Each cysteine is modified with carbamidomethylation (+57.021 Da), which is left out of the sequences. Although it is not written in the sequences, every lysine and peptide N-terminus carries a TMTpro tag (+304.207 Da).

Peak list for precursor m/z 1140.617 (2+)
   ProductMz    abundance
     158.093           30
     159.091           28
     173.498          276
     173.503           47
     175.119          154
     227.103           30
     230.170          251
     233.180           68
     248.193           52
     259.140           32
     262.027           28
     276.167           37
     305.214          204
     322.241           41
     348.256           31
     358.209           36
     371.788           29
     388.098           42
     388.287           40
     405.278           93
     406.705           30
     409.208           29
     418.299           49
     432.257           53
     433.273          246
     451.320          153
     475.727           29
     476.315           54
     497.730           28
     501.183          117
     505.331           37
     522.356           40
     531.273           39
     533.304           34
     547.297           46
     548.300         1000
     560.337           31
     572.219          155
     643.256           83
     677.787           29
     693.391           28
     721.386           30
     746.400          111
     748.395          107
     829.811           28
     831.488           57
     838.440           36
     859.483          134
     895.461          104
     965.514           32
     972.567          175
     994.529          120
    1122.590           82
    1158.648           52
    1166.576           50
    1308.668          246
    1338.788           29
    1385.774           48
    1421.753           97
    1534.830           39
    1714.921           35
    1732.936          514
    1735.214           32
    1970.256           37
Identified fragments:
- y1 +R, 175.12
- y2 +T, 276.17
- y4 +GV, 432.26
- y5 +T, 533.30
- y8 +GSA, 748.40
- y9 +F, 895.46
- y10 +V, 994.53
- y11 +Q, 1122.59
- y12 +W, 1308.67
- y13 +L, 1421.75
- y14 +L, 1534.83
- y16 +PT, 1732.94
- b1 +Q, 433.27
- b2 +D, 548.30
- b4 +PT, 746.40
- b5 +L, 859.48
- b6 +L, 972.57
- b7 +W, 1158.65
- b9 +QV, 1385.77
- y1-17, 158.09
- y2-17, 259.14
- y3-17, 358.21
- y16-18, 1714.92
- b2-17, 531.27
- a1, 405.28
- a5, 831.49
- imm(W), 159.09
- whole tag, 305.21
What it could be:
  QDPTLLWQVFGSATGVTR [very strong]
PTMs: only the fixed ones
Chemical formula: C97[13C]7H163N25[15N]2O30
Matched intensity: 65%
Bond coverage: 13 of 17
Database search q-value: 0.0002
Protein: Voltage-dependent calcium channel subunit alpha-2/delta-2 (Cacna2d2, Q8CFG6)
Residues: 244-261
Precursor neutral mass: 2279.219 Da

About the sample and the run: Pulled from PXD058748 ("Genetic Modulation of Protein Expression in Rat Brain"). Sample from Rattus norvegicus. Conditions of this sample: material: whole brain. Digest: trypsin. Fragmentation by HCD; spectra measured on Orbitrap Fusion.